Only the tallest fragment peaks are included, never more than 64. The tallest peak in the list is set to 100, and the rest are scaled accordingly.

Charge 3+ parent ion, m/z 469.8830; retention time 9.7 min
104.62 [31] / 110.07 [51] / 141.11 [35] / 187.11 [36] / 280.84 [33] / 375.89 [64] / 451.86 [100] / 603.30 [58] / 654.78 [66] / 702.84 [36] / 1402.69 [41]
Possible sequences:
1. VGQMHHDHYQR (prob. 60%)
Neutral mass: 1406.627 Da
Ions assigned: y4 (603.30), y10^2 (654.78), immonium H (110.07)

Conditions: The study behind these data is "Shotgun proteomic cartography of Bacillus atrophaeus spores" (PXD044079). Sample origin: Bacillus atrophaeus ATCC 9372. Sample details: strain: ATCC 9372; material: spores; extract: SDS-PAGE single band, trypsin digest. Proteins were cut into peptides with trypsin. Recorded on Q Exactive HF.